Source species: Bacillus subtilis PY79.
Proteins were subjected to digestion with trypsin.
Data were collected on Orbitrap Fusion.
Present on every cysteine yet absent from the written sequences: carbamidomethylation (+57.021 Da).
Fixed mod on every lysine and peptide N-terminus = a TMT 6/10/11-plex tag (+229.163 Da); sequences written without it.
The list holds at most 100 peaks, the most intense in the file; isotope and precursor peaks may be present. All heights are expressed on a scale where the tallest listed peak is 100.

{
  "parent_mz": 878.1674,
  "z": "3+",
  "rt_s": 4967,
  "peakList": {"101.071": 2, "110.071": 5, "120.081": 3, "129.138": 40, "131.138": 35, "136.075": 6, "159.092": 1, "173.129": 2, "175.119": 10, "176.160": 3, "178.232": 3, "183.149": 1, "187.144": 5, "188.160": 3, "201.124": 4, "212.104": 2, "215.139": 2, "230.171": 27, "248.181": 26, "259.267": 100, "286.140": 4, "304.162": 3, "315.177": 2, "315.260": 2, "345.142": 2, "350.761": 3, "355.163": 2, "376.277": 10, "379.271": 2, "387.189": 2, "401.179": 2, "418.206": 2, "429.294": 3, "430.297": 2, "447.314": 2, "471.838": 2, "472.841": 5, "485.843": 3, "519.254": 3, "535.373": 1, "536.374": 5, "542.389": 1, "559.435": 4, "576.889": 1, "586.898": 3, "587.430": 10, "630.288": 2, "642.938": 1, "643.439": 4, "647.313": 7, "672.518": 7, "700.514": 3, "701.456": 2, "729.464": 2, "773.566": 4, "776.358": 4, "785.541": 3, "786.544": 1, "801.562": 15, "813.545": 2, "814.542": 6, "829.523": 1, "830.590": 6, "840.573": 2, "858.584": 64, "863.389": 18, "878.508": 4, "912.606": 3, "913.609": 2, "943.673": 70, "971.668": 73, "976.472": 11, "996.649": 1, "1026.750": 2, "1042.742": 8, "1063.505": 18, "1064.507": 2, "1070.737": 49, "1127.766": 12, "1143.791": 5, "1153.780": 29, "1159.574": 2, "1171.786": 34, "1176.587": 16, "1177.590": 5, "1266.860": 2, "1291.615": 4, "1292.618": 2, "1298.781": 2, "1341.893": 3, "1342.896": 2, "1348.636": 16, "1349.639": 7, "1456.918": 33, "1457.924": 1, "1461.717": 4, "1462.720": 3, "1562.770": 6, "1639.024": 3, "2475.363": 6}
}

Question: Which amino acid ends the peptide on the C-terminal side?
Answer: Arginine, R.

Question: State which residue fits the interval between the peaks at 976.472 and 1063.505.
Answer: Measured gap 87.033 versus residue mass 87.032: a match to serine (S).

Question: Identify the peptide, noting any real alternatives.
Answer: KLTGIVTLGDLSLSEQTNER [secure]

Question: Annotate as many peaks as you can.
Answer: 971.668 = b5 | 943.673 = a5 | 858.584 = b4 | 1070.737 = b6 | 129.138 = reporter ion | 131.138 = reporter ion | 1171.786 = b7 | 1456.918 = b10 | 1153.780 = b7-H2O | 230.171 = tag ion | 1063.505 = y9 | 863.389 = y7 | 1176.587 = y10 | 1348.636 = y12 | 801.562 = b3 | 976.472 = y8 | 587.430 = b1 | 175.119 = y1 | 1042.742 = a6 | 647.313 = y5 | 1349.639 = y12+i | 672.518 = a2 | 830.590 = a4 | 1562.770 = y14 | 1177.590 = y10+i | 1143.791 = a7 | 187.144 = internal LT-CO | 559.435 = a1 | 1291.615 = y11 | 286.140 = internal LGD | 201.124 = internal VT | 773.566 = a3 | 1461.717 = y13 | 776.358 = y6 | 1639.024 = b12-H2O | 350.761 = b2^2 | 700.514 = b2 | 519.254 = y4 | 304.162 = y2 | 1341.893 = b9 | 1462.720 = y13+i | 1266.860 = b8-H2O | 215.139 = internal LT | 173.129 = internal VT-CO | 401.179 = y3-NH3 | 1292.618 = y11+i | 418.206 = y3 | 101.071 = Imm-Q | 1064.507 = y9+i | 387.189 = internal TLGD | 345.142 = internal SEQ | 1342.896 = b9+i | 630.288 = y5-NH3 | 840.573 = b4-H2O | 642.938 = b8^2 | 1457.924 = b10+i